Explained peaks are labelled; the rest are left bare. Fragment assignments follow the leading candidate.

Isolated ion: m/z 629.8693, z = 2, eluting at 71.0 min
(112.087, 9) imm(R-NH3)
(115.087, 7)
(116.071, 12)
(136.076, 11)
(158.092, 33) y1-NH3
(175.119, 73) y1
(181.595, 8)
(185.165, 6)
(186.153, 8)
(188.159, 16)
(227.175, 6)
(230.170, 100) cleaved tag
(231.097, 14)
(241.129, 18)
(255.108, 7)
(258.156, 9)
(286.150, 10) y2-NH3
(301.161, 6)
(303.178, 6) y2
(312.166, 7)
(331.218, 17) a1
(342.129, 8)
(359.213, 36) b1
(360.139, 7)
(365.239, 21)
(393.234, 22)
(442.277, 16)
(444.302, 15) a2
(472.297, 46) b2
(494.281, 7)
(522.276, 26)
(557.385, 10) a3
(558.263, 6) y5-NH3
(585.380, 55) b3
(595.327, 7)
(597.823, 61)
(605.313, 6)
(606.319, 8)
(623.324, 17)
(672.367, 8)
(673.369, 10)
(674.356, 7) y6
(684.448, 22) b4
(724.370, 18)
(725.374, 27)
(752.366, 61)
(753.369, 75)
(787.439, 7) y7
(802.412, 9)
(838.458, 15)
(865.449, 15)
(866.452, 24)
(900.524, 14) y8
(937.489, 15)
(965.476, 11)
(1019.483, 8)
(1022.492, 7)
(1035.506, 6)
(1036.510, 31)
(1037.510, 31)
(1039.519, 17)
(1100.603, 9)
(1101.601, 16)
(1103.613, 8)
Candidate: [TMT6plex]-ELLVQGSQR
P(correct): 0.99
Mods: a TMT 6/10/11-plex tag on the N-terminus
Share of listed intensity explained: 38%
Cleavages seen: 6 of 8
Observed mass: 1257.724 Da

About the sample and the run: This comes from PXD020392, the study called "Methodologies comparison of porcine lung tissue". This sample is of Sus scrofa domesticus origin. Conditions of this sample: material: lung tissue; tmt mix: control and hydrogen sulfide inhalation lung samples; fraction: fraction 4. The proteins underwent trypsin digestion. Fragmentation: HCD; instrument: Orbitrap Fusion Lumos.